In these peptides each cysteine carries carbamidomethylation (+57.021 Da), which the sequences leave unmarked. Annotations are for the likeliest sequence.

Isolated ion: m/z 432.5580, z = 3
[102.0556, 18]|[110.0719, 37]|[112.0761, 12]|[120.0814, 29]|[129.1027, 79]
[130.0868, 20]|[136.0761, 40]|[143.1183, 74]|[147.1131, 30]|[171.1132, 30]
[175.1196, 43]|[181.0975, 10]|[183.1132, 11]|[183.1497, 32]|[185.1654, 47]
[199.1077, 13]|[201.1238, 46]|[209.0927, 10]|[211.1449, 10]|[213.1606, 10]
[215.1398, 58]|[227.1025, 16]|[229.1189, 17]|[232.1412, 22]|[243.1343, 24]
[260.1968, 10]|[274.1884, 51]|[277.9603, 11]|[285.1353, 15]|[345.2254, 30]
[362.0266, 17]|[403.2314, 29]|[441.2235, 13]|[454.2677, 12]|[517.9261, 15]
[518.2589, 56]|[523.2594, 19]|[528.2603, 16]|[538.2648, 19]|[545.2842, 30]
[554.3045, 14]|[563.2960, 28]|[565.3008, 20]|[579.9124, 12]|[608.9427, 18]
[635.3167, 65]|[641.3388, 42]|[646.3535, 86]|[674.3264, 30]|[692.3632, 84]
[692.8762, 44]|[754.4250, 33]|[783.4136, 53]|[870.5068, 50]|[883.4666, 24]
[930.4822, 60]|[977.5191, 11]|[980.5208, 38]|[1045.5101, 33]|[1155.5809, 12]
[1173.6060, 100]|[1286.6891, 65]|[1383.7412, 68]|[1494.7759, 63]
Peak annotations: 175.1196 (y1 +R); 441.2235 (y3 +HE); 554.3045 (y4 +L); 641.3388 (y5 +S); 754.4250 (y6 +L); 883.4666 (y7 +E); 980.5208 (y8 +P); 229.1189 (b2 +LD); 201.1238 (a2); 102.0556 (imm(E)); 110.0719 (imm(H))
Best match: LDSPELSLHER [0.90]
Mods: none
Calculated monoisotopic mass: 1294.6517 Da
Error: +0.3 ppm
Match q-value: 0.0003
Observed mass: 1294.652 Da
Order not shown by the fragments: L1-D2, H9-E10

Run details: The enzyme used for digestion was trypsin. The software merged each recognised isotope cluster into one peak at charge 1.